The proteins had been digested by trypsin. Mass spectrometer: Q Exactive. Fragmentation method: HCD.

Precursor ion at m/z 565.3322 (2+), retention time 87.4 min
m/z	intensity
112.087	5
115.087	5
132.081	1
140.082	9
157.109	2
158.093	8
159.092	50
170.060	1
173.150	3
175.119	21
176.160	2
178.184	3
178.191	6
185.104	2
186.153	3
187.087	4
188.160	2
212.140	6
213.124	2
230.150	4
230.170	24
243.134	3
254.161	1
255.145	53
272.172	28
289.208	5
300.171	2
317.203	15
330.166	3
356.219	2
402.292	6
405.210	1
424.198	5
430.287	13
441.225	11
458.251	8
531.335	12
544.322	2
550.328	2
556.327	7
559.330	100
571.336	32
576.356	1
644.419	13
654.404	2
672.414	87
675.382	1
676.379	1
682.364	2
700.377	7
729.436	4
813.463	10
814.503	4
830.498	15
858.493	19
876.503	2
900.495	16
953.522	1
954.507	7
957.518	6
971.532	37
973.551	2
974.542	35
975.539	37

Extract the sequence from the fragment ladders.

In neutral form, the 2+ precursor at m/z 565.3322 has a mass of 1128.650 Da.

Start at 19.018 (water plus a proton) and follow the y series from the C-terminus:
y1 175.119: +156.101 = R
y2 272.172: +97.053 = P
y3 458.251: +186.079 = W
y4 571.336: +113.085 = L/I
y5 700.377: +129.041 = E
y6 813.463: +113.086 = L/I
Subtract the last y ion from the whole peptide (MH+): 316.19 = S with the terminal +229.16

b-ion ladder, read starting at the N-terminus, from a single proton (1.007):
b1 317.203: +316.196 = S with the terminal +229.16
b2 430.287: +113.084 = L/I
b3 559.330: +129.043 = E
b4 672.414: +113.084 = L/I
b5 858.493: +186.079 = W
Spacing between the final b ion and MH+ minus water: 253.15 = a gap, perhaps P + R

The matching peptide is (tmt)-SLELWPR; 1128.649 Da is its calculated mass. Telling L from I takes more than these masses.

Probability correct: 0.99
Ion assignments:
ion	m/z
Imm-R-NH3	112.087
y1-H2O	157.109
y1-NH3	158.093
Imm-W	159.092
y1	175.119
intact tag	230.170
int. LE	243.134
y2-H2O	254.161
y2-NH3	255.145
y2	272.172
a1	289.208
int. LW	300.171
b1	317.203
int. LEL	356.219
a2	402.292
b2	430.287
y3-NH3	441.225
y3	458.251
a3	531.335
parent-H2O^2+	556.327
b3	559.330
y4	571.336
a4	644.419
b4-H2O	654.404
b4	672.414
y5-H2O	682.364
y5	700.377
y6	813.463
a5	830.498
b5	858.493